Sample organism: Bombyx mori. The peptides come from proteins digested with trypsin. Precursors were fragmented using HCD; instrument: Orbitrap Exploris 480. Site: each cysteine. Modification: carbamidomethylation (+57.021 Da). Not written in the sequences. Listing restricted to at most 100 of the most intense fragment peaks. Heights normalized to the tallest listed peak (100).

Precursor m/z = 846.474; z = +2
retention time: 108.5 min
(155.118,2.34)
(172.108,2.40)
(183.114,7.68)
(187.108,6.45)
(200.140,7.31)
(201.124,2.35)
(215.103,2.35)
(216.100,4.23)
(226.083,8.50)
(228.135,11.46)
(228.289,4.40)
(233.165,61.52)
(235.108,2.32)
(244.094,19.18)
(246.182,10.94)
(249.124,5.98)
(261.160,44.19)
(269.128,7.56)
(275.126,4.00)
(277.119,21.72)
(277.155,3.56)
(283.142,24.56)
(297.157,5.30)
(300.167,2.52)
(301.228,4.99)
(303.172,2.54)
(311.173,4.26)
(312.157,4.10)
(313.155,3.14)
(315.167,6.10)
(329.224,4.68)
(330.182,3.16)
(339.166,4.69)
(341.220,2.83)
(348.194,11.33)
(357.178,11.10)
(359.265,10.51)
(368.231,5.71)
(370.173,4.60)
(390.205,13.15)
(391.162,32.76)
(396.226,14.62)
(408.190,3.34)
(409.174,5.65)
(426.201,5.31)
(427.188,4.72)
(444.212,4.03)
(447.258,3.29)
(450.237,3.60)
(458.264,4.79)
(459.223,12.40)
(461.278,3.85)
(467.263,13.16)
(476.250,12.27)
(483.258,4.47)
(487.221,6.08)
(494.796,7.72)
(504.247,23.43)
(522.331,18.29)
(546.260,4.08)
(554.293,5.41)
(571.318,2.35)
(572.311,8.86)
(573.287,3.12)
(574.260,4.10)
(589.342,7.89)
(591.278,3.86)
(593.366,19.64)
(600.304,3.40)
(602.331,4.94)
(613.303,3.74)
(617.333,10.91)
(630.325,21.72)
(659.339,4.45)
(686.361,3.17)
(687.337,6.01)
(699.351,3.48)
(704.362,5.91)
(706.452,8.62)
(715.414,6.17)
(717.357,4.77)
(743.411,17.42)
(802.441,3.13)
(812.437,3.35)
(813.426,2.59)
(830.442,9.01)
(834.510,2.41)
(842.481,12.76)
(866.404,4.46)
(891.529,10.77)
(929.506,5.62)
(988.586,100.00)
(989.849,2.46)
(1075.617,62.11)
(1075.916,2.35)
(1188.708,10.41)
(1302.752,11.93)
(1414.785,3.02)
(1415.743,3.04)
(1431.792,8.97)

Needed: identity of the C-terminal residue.
K, lysine.

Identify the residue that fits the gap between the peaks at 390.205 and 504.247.
Taking the difference yields 114.042, in agreement with asparagine (N), residue mass 114.043.

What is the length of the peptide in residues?
A total of 15 residues.

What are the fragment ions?
mz,ion
246.182,y2 +VK
359.265,y3 +L
522.331,y4 +Y
593.366,y5 +A
706.452,y6 +I
834.510,y7 +Q
891.529,y8 +G
988.586,y9 +P
494.796,y9^2+
1075.617,y10 +S
1188.708,y11 +L
1302.752,y12 +N
1431.792,y13 +E
261.160,b2 +IF
390.205,b3 +E
504.247,b4 +N
617.333,b5 +L
704.362,b6 +S
487.221,b4-17
600.304,b5-17
686.361,b6-18
687.337,b6-17
233.165,a2
476.250,a4
183.114,LS-18 internal
200.140,NL-28 internal
201.124,LS internal
216.100,EN-28 internal
226.083,EN-18 internal
228.135,NL internal
235.108,AY internal
244.094,EN internal
249.124,FE-28 internal
277.119,FE internal
277.155,YL internal
283.142,PGQ internal
297.157,NLS-18 internal
315.167,NLS internal
339.166,ENL-18 internal
348.194,IAY internal
357.178,ENL internal
370.173,SPGQ internal
391.162,FEN internal
396.226,PGQI internal
444.212,ENLS internal
447.258,AYLV internal
461.278,IAYL internal
467.263,PGQIA internal
630.325,PGQIAY internal

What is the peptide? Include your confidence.
IFENLSPGQIAYLVK
Match probability: 0.99

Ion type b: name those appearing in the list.
b2, b3, b4, b5 and b6.

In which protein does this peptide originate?
Uncharacterized protein (A0A8R2R0R9), residues 292 to 306 (other genes whose proteins hold it: 5).